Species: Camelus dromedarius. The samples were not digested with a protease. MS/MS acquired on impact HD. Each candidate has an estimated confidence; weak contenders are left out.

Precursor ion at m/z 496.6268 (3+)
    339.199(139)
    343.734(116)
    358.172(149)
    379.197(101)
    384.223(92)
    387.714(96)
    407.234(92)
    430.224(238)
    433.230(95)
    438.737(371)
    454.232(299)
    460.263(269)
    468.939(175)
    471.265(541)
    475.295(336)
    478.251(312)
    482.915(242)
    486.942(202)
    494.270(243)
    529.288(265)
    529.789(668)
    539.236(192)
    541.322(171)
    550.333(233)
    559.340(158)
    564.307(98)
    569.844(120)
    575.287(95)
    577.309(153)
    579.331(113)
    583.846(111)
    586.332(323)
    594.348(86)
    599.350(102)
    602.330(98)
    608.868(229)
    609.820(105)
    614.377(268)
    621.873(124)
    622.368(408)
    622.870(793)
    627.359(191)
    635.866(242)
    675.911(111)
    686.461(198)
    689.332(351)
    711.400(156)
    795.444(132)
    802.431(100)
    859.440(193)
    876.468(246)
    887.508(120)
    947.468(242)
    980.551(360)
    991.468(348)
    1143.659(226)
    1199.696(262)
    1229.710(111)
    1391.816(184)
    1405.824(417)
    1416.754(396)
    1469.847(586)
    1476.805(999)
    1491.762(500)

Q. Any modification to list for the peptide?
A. Yes, it is modified: oxidation on M1.

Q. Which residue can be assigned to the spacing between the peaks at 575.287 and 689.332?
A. It works out to 114.045, which fits asparagine (N) (residue mass 114.043).

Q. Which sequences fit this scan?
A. {"M(ox)LKGENLGKAIVKA": "confident, 99%"}

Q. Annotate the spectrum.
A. b10++ 529.789, b6 689.332, parent-CH4SO+++ 475.295, b11++ 586.332, y12++ 614.377, b9++ 494.270, b12++ 635.866, b8++ 430.224, y11++ 550.333, y7 686.461, b8 859.440, b12-NH3++ 627.359, y11-H2O++ 541.322, b8-CH4SO 795.444, y7++ 343.734, b5 575.287

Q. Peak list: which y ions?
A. y7, y11 and y12.

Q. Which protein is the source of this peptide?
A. Prostaglandin reductase 1 (Cadr_000016032, A0A5N4EB94), residues 286 to 299 (shared; other genes: 1).

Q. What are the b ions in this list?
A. b5, b6, b8, b9, b10, b11 and b12.